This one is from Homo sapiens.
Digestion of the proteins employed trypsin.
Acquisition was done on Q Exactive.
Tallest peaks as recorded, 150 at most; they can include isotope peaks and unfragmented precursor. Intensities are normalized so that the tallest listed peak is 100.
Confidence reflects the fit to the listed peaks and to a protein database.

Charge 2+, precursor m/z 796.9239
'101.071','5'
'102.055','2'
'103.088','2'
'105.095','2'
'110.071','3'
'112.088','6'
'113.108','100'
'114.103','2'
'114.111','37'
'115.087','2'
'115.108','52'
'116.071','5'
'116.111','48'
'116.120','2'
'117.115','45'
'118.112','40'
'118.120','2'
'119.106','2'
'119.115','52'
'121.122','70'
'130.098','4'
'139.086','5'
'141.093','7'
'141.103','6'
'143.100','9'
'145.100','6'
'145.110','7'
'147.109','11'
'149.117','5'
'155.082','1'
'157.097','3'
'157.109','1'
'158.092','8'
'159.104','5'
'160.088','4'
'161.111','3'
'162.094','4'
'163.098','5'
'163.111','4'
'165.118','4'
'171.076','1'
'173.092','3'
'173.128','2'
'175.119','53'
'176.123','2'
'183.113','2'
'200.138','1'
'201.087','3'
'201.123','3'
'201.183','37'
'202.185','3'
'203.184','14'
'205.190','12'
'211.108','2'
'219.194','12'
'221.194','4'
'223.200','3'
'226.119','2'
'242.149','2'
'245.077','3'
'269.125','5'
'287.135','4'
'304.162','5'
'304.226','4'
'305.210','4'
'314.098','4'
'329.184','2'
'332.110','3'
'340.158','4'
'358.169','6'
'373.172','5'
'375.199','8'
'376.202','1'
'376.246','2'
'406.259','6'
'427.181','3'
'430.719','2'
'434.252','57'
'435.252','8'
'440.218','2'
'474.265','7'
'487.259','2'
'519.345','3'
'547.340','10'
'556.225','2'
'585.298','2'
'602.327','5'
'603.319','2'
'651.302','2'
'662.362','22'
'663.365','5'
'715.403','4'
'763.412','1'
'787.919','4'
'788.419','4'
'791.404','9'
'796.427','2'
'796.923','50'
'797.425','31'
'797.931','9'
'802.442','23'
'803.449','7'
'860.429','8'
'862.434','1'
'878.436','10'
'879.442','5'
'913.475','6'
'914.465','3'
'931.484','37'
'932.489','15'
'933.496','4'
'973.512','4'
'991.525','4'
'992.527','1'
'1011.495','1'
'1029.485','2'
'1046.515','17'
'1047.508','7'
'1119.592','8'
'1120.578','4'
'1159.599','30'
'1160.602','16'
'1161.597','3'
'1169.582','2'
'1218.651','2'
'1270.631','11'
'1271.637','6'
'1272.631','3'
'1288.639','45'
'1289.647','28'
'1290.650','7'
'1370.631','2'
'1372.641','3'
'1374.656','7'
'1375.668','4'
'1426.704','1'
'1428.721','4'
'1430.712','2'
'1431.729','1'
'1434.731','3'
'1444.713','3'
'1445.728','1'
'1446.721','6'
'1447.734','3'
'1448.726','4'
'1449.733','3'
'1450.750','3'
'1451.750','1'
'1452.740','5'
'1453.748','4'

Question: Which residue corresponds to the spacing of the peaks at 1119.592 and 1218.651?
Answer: Here the gap is 99.059, a match for valine (V) with its residue mass of 99.068.

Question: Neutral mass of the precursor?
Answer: 1591.833 Da, found by subtracting 1.00728 from the m/z and multiplying the difference by 2.

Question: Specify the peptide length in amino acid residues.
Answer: Its length is 11 residues.

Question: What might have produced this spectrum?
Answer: {"[iTRAQ8plex]-ELDESLQVAER": 0.99}

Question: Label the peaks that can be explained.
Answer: imm Q 101.071, imm E 102.055, imm R-NH3 112.088, tag reporter 113.108, tag reporter 114.103, tag reporter 114.111, tag reporter 115.108, tag reporter 116.111, tag reporter 116.120, tag reporter 117.115, tag reporter 118.112, tag reporter 118.120, tag reporter 119.106, tag reporter 119.115, tag reporter 121.122, y1-H2O 157.109, y1-NH3 158.092, AE-CO internal 173.092, SL-CO internal 173.128, y1 175.119, y1 13C 176.123, SL-H2O internal 183.113, AE internal 201.087, SL internal 201.123, LQ internal 242.149, DE internal 245.077, y2-NH3 287.135, y2 304.162, whole tag 305.210, DES-H2O internal 314.098, SLQ internal 329.184, DES internal 332.110, y3-NH3 358.169, y3 375.199, y3 13C 376.202, a1 406.259, b1 434.252, b1 13C 435.252, y4 474.265, a2 519.345, b2 547.340, y5-NH3 585.298, y5 602.327, b3 662.362, b3 13C 663.365, y6 715.403, a4 763.412, precursor-H2O 2+ 787.919, precursor-H2O 2+ 13C 788.419, b4 791.404, precursor 2+ 796.923, precursor 2+ 13C 797.425, precursor 2+ 13C2 797.931, y7 802.442, y7 13C 803.449, b5-H2O 860.429, b5 878.436, b5 13C 879.442, y8-H2O 913.475, y8-NH3 914.465, y8 931.484, y8 13C 932.489, y8 13C2 933.496, b6-H2O 973.512, b6 991.525, b6 13C 992.527, y9-NH3 1029.485, y9 1046.515, b7 1119.592, y10 1159.599, y10 13C 1160.602, y10 13C2 1161.597, b8 1218.651